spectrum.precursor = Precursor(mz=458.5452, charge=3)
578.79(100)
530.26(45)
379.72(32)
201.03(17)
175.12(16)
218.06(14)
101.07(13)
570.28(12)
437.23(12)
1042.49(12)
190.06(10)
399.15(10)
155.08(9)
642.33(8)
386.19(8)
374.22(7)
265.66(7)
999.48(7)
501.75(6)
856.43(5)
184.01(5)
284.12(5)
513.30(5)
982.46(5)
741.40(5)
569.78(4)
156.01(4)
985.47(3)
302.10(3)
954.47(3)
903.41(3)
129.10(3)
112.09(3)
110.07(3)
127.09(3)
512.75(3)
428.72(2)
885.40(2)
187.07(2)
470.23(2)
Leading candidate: GC[Carbamidomethyl]PGEDVERAQR
Match confidence: 99%
Runners-up: -
Modifications: carbamidomethylation on C2 | Molecular formula: C53H88N20O21S | Theoretical neutral mass: 1372.6154 Da | Bond coverage: 8 of 11 | Neutral mass: 1372.614 Da | Order not fixed by the main ion series: G1-C2, V7-E8, A10-Q11
Labelled peaks:
- y1, 175.12
- y3, 374.22
- y4²⁺, 265.66
- y6²⁺, 379.72
- y7²⁺, 437.23
- y8²⁺, 501.75
- y9²⁺, 530.26
- y10²⁺, 578.79
- y10³⁺, 386.19
- b2, 218.06
- y5-NH3, 642.33
- y6-NH3, 741.40
- y7-NH3, 856.43
- y7-NH3²⁺, 428.72
- y8-NH3, 985.47
- y9-NH3, 1042.49
- y10-H2O²⁺, 569.78
- y10-NH3²⁺, 570.28
- a2, 190.06
- int(PG-CO), 127.09
- int(PG), 155.08
- int(GE), 187.07
- int(PGE), 284.12
- int(GED), 302.10
- int(PGED), 399.15
- Imm-Q, 101.07
- Imm-R-NH3, 112.09

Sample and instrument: Ions fragmented via HCD. Material: synthetic peptides.